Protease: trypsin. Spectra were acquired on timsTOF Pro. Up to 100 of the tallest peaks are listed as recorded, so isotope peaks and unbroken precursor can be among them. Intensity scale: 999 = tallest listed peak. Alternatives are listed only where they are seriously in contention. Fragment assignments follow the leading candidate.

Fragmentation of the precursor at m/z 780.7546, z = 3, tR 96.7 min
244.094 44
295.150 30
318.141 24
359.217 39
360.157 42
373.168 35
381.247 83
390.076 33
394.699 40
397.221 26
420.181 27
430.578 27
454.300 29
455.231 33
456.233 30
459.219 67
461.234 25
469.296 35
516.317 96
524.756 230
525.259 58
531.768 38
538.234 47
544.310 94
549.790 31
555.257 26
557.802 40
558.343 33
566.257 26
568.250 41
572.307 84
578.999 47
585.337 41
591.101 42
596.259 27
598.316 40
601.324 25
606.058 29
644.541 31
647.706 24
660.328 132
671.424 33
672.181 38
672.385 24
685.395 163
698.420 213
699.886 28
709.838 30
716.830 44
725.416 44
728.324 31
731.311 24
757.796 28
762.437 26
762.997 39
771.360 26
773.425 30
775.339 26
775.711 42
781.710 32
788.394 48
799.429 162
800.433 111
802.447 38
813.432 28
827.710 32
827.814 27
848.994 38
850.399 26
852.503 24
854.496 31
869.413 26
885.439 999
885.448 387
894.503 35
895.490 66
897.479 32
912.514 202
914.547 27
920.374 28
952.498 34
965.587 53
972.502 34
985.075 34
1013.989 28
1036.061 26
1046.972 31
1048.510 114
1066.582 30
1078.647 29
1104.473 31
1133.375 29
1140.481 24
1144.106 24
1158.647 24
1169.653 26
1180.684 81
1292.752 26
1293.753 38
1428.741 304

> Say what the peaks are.
y8 (885.439); y13 (1428.741); y9++ (524.756); PFLLNI internal (698.420); b8 (912.514); b6 (685.395); b7 (799.429); y6 (660.328); y9 (1048.510); b7 13C (800.433); a5 (544.310); b5 (572.307); IPGL internal (381.247); b4 (459.219); b8-NH3 (895.490); y9++ 13C (525.259); y7 (788.394); EN internal (244.094); DPF internal (360.157); PFLLN internal (585.337); y7++ (394.699); b12 13C (1293.753); b8-H2O (894.503); b10 (1066.582); y5++ (295.150); LLNI internal (454.300); y7-NH3 (771.360); b12 (1292.752); y4 (461.234)

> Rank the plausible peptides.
{"VDPFLLNIPGLLYPQAQENAK": "99%"}